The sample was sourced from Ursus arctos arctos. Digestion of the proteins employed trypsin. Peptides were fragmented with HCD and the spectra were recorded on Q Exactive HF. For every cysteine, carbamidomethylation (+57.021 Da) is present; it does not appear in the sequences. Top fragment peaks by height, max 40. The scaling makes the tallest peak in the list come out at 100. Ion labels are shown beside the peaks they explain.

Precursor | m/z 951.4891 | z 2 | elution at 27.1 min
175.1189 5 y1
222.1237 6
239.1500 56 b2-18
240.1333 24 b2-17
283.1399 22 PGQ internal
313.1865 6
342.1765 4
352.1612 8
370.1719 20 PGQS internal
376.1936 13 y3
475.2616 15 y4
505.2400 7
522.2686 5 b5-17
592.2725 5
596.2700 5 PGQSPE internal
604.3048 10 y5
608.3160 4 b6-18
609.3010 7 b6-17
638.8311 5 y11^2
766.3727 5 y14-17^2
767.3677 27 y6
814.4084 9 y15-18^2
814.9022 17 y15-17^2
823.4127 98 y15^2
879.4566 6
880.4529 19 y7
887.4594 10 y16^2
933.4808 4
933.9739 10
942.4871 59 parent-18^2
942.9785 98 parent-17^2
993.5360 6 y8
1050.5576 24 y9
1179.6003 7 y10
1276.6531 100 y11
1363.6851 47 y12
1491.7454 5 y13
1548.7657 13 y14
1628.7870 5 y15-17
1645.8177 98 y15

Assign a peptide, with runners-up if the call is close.
QKPGQSPEGLIYEVSNR
ID confidence: very strong, 99%

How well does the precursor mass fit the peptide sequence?
Theory gives m/z 951.4894; the error is then -0.3 ppm.

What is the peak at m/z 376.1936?
m/z 376.1936 corresponds to y3, i.e. the last 3 residues (SNR), charge 1+.

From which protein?
Ig-like domain-containing protein (A0A452TS39, Ursus maritimus), residues 63 to 79.

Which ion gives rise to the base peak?
The peak at m/z 1276.6531 belongs to y11, i.e. the last 11 residues (PEGLIYEVSNR), charge 1+.